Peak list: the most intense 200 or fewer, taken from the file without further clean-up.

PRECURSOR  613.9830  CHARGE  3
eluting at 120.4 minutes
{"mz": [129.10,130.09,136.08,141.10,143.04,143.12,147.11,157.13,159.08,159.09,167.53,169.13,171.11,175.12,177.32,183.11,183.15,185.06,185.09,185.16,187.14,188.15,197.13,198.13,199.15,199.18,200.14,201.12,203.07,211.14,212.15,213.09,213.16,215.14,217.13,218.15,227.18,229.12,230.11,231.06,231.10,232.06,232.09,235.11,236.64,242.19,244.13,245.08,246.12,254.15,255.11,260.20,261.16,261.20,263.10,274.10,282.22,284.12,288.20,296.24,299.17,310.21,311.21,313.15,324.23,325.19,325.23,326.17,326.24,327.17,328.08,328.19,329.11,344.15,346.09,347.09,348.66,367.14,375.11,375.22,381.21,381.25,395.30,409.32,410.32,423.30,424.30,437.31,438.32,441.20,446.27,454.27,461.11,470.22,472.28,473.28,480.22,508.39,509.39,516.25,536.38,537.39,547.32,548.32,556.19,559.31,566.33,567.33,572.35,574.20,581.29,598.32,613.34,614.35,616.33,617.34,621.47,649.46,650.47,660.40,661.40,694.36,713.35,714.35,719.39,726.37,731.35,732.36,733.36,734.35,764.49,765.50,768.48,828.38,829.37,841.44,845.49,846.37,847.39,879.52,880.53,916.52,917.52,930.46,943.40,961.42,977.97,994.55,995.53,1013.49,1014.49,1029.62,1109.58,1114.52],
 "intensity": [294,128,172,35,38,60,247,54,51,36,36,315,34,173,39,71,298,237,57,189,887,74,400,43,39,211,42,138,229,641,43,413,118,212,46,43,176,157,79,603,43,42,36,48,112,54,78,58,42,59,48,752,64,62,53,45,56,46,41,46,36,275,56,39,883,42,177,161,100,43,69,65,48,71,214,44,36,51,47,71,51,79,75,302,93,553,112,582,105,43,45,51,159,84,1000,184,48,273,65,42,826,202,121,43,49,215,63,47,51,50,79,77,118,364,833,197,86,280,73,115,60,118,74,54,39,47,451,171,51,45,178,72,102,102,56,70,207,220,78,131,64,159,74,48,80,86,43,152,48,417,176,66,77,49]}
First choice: LPLIVIDDDDDGSPDLK
Probability correct: 98%
Elemental formula: C80H130N18O31; Monoisotopic mass: 1838.9149 Da; Intensity explained: 64%; Protein match: Germ cell nuclear acidic protein (Gcna, A0A1D9BZF0); Organism: Mus musculus; Measured neutral mass: 1838.927 Da; Order not fixed by the main ion series: L1-P2
Marked peaks:
y1-H2O: 129.10
y1-NH3: 130.09
y1: 147.11
a2: 183.15
int(SP): 185.09
int(IV-CO): 185.16
int(LI-CO): 199.18
int(ID-CO): 201.12
int(DD-CO): 203.07
b2: 211.14
b2 13C: 212.15
int(PD): 213.09
int(IV): 213.16
int(LI): 227.18
int(ID): 229.12
int(DD): 231.06
int(DD) 13C: 232.06
y4(2+): 236.64
y2-H2O: 242.19
y2: 260.20
y2 13C: 261.20
a3: 296.24
b3: 324.23
b3 13C: 325.23
int(PDL): 326.17
int(LIV): 326.24
int(PDL) 13C: 327.17
int(VID): 328.19
int(IDD): 344.15
int(DDD): 346.09
int(DDD) 13C: 347.09
int(DDGS): 375.11
y3: 375.22
a4: 409.32
a4 13C: 410.32
int(PLIV): 423.30
int(PLIV) 13C: 424.30
b4: 437.31
b4 13C: 438.32
y4-H2O: 454.27
int(DDDD): 461.11
y4: 472.28
y4 13C: 473.28
a5: 508.39
a5 13C: 509.39
b5: 536.38
b5 13C: 537.39
y5: 559.31
y6-H2O: 598.32
y6: 616.33
y6 13C: 617.34
b6: 649.46
b6 13C: 650.47
y7-H2O: 713.35
y7-H2O 13C: 714.35
y7: 731.35
y7 13C: 732.36
y7 13C2: 733.36
b7: 764.49
y8-H2O: 828.38
y8-NH3: 829.37
b8: 879.52
b8 13C: 880.53
y9-H2O: 943.40
y9: 961.42
b9: 994.55
b10: 1109.58

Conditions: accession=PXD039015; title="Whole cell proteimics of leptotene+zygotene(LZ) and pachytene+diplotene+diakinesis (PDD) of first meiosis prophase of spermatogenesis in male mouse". The analysed material came from Mus musculus. The sample was digested using trypsin. Instrument and fragmentation method: Q Exactive Plus, HCD.